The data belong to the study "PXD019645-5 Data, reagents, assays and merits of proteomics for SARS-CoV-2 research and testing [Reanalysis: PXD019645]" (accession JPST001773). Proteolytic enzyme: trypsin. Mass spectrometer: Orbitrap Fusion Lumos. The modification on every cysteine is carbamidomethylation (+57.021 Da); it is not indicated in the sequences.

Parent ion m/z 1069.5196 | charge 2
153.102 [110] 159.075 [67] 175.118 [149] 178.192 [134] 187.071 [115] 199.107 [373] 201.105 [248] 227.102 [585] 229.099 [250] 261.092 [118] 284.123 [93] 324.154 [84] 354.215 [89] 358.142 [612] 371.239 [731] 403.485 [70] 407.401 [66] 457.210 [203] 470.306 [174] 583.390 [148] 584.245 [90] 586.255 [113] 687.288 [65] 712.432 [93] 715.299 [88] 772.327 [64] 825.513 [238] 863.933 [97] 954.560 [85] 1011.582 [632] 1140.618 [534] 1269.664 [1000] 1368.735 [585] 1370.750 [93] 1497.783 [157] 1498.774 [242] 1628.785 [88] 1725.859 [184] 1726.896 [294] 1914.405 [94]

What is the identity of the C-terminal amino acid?
R = arginine.

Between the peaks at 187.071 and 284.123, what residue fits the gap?
The observed gap, 97.052, agrees with the residue mass of proline (P), 97.053.

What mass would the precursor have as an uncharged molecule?
2137.025 Da, i.e. (m/z − 1.00728) × 2.

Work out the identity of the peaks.
a2 (159.075), y1 (175.118), b2 (187.071), int. EP-CO (199.107), int. PM-CO (201.105), int. EP (227.102), int. PM (229.099), int. ME (261.092), b3 (284.123), int. PEP (324.154), y3-NH3 (354.215), int. EPM (358.142), y3 (371.239), int. PMEV (457.210), y4 (470.306), y5 (583.390), int. PMEVE (586.255), y6 (712.432), int. PMEVEE (715.299), y7 (825.513), y8 (954.560), y9 (1011.582), y10 (1140.618), y11 (1269.664), y12 (1368.735), y13 (1497.783), y13 13C (1498.774), y15 (1725.859)

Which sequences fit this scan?
#1 GEPEPMEVEEGELEIVPVR: almost certain

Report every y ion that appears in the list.
y1, y3, y4, y5, y6, y7, y8, y9, y10, y11, y12, y13 and y15.

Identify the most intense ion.
m/z 1269.664 corresponds to y11, i.e. the last 11 residues (EEGELEIVPVR), charge 1+.

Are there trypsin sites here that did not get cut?
Missed cleavages: none.